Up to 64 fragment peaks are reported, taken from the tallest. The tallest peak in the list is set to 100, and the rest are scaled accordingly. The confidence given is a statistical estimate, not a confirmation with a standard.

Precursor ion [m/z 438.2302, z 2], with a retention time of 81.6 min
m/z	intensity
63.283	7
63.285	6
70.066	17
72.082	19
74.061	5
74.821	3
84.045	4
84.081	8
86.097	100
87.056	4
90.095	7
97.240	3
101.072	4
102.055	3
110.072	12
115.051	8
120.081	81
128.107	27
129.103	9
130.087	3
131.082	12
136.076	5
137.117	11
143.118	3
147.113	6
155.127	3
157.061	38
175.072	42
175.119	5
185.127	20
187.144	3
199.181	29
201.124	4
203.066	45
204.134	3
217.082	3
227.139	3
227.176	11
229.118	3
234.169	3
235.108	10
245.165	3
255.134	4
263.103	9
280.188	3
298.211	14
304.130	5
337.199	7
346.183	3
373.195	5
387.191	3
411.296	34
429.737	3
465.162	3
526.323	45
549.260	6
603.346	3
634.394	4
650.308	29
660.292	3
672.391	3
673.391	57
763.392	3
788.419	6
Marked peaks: [(86.10, "immonium L/I"), (120.08, "immonium F"), (175.07, "a2"), (185.13, "y1"), (199.18, "internal IL-CO"), (201.12, "internal DI-CO"), (203.07, "b2"), (227.18, "internal IL"), (229.12, "internal DI"), (235.11, "internal DF-CO"), (263.10, "internal DF"), (298.21, "y2"), (337.20, "y5^2+"), (411.30, "y3"), (465.16, "b4"), (526.32, "y4"), (673.39, "y5"), (788.42, "y6")]
Best hit: SDFDILR[+10.0083] [0.99]
PTMs: a heavy SILAC label on R7 | Formula: C32[13C]6H60N6[15N]4O13 | Precursor error: +3.9 ppm | Intensity explained: 61% | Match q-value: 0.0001 | Neutral mass: 874.446 Da | Stretches of unproven order: none

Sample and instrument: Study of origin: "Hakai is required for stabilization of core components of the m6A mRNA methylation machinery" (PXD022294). The sample analysed here came from Drosophila melanogaster. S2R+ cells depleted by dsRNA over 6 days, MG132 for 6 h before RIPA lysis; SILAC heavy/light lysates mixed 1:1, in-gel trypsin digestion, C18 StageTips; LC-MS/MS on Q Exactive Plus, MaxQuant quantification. Conditions of this sample: strain: S2R+; material: cells; silac mix: Hakai knockdown (heavy) vs lacZ control knockdown (light), forward. Digestion protease: trypsin. Fragmentation was carried out by HCD, with Q Exactive Plus as the instrument.